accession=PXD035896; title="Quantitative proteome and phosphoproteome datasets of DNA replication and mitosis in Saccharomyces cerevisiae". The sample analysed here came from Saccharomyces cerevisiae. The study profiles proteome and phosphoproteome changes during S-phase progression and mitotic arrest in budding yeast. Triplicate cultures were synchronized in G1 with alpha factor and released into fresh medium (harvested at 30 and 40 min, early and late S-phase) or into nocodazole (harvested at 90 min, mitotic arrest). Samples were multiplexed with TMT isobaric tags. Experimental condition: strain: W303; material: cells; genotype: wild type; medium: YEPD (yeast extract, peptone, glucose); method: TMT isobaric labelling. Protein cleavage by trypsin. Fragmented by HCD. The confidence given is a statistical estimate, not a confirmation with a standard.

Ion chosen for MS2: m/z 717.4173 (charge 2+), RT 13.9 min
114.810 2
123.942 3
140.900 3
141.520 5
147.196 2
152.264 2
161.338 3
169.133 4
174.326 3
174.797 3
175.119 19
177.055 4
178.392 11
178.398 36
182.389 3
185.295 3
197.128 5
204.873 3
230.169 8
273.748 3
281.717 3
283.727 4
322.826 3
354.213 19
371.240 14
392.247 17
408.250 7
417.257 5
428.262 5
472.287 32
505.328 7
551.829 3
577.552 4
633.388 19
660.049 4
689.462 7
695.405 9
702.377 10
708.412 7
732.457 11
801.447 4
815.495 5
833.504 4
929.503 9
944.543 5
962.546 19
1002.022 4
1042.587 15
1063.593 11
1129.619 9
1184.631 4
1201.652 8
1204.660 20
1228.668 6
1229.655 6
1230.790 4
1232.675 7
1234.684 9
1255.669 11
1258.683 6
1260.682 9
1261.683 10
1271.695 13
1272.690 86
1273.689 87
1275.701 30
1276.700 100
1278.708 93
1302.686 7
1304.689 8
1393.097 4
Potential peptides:
* (+304.21)-SIQVTETPVR 99%
Matched intensity: 24%
Bond coverage: 8 of 9
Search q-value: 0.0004
Precursor neutral mass: 1432.820 Da
Peak identities: 472.287: y4+, 354.213: y3-NH3+, 962.546: b6+, 633.388: b3+, 175.119: y1+, 392.247: b1+, 1042.587: y9+, 371.240: y3+, 1063.593: b7+, 732.457: b4+, 702.377: y6+, 929.503: y8+, 708.412: precursor-H2O++, 505.328: b2+, 944.543: b6-H2O+, 815.495: b5-H2O+, 801.447: y7+, 833.504: b5+